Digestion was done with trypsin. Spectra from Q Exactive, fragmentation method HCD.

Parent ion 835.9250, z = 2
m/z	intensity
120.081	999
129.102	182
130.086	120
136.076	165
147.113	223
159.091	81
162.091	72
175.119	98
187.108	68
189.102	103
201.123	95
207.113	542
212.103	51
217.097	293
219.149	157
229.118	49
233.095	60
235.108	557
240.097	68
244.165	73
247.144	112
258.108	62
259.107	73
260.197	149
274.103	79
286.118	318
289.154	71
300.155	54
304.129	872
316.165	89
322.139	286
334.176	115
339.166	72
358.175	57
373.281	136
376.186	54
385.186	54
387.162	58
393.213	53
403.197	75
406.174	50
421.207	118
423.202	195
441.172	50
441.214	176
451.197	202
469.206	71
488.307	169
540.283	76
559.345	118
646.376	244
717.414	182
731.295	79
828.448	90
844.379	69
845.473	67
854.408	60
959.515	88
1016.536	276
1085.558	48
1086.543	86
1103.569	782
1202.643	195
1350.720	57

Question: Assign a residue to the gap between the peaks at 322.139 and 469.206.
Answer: The separation is 147.067, consistent with phenylalanine (F) at residue mass 147.068.

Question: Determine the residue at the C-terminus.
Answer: Lysine [K].

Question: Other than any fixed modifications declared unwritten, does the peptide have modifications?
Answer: No modifications to list.

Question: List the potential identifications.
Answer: FSSFVSGNQASADLLK
Confidence in the match: 99%

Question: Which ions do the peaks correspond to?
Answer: 120.081 is Imm-F | 129.102 is y1-18 | 130.086 is y1-17 | 147.113 is y1 | 187.108 is internal-VS | 201.123 is internal-DL-28 | 207.113 is a2 | 217.097 is b2-18 | 219.149 is internal-FV-28 | 229.118 is internal-DL | 235.108 is b2 | 247.144 is internal-FV | 260.197 is y2 | 274.103 is internal-SAD | 300.155 is internal-ADL | 304.129 is b3-18 | 316.165 is internal-SFV-18 | 322.139 is b3 | 334.176 is internal-SFV | 373.281 is y3 | 387.162 is internal-SGNQ | 421.207 is internal-SSFV | 441.214 is a4 | 451.197 is b4-18 | 469.206 is b4 | 488.307 is y4 | 559.345 is y5 | 646.376 is y6 | 717.414 is y7 | 828.448 is y8-17 | 845.473 is y8 | 959.515 is y9 | 1016.536 is y10 | 1085.558 is y11-18 | 1086.543 is y11-17 | 1103.569 is y11 | 1202.643 is y12

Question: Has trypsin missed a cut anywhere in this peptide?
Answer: The peptide contains none.